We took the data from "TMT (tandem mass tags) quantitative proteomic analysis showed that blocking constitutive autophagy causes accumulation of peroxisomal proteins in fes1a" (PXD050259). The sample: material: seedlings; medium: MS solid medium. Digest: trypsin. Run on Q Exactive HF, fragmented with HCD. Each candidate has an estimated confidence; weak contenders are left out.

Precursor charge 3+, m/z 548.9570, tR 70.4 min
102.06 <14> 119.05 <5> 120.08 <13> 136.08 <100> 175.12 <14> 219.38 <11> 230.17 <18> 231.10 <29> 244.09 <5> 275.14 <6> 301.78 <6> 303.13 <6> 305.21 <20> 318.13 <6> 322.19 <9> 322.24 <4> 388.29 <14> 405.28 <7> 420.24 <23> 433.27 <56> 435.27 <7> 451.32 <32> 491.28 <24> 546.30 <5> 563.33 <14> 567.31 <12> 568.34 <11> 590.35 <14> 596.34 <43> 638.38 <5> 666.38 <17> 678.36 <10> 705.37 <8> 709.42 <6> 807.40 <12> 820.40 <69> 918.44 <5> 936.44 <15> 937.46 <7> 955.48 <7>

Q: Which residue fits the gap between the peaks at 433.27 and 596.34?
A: Gap 163.07: tyrosine (Y), residue mass 163.06.

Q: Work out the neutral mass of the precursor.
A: With 1.00728 as the proton mass, (m/z − 1.00728) × 3 = 1643.849 Da.

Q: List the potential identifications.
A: [+304.2071]-QYLEEDQIFR
How sure: 99%
Alternatives: none found

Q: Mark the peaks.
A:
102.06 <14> [imm(E)] 119.05 <5> [none] 120.08 <13> [imm(F)] 136.08 <100> [imm(Y)] 175.12 <14> [y(1)] 219.38 <11> [none] 230.17 <18> [none] 231.10 <29> [none] 244.09 <5> [int. DQ] 275.14 <6> [none] 301.78 <6> [none] 303.13 <6> [none] 305.21 <20> [tag ion] 318.13 <6> [none] 322.19 <9> [y(2)] 322.24 <4> [none] 388.29 <14> [none] 405.28 <7> [a(1)] 420.24 <23> [none] 433.27 <56> [b(1)] 435.27 <7> [y(3)] 451.32 <32> [none] 491.28 <24> [none] 546.30 <5> [y(4)-NH3] 563.33 <14> [y(4)] 567.31 <12> [none] 568.34 <11> [a(2)] 590.35 <14> [none] 596.34 <43> [b(2)] 638.38 <5> [none] 666.38 <17> [none] 678.36 <10> [y(5)] 705.37 <8> [none] 709.42 <6> [b(3)] 807.40 <12> [y(6)] 820.40 <69> [none] 918.44 <5> [none] 936.44 <15> [y(7)] 937.46 <7> [none] 955.48 <7> [none]

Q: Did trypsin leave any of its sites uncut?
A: The peptide contains none.

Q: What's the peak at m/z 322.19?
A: The ion y(2) accounts for m/z 322.19: the last 2 residues (FR), charge 1+.

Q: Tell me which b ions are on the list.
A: b1, b2 and b3.